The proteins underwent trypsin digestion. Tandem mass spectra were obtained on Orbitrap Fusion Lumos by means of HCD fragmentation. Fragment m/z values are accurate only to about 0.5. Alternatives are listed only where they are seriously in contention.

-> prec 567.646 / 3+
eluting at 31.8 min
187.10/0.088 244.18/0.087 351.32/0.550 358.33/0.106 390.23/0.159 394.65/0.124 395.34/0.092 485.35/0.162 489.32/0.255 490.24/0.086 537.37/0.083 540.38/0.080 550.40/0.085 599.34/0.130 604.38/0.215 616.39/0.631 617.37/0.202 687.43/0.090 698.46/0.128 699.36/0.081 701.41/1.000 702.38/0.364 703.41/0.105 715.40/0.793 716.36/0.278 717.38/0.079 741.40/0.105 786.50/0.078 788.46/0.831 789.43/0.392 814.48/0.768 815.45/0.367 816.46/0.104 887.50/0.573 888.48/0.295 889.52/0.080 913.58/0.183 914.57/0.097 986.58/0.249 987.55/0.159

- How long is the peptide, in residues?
  A total of 16 residues.

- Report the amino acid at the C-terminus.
  That is lysine (K).

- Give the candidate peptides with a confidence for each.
  KLENMVVVSPDVGSVK
Certainty: 99%

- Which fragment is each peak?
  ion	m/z
y4	390.23
y5	489.32
y6	604.38
y7	701.41
y7^2+	351.32
y8	788.46
y8^2+	394.65
y9	887.50
y10	986.58
b4	485.35
b5	616.39
b6	715.40
b6^2+	358.33
b7	814.48
b8	913.58
b5-NH3	599.34
b6-NH3	698.46
b10-H2O^2+	540.38
a6	687.43
a7	786.50
y5 M+1	490.24
b5 M+1	617.37
y7 M+1	702.38
b6 M+1	716.36
y8 M+1	789.43
b7 M+1	815.45
y9 M+1	888.48
b8 M+1	914.57
y10 M+1	987.55

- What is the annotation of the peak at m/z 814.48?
  That's b7 at m/z 814.48, in other words the first 7 residues (KLENMVV), charge 1+.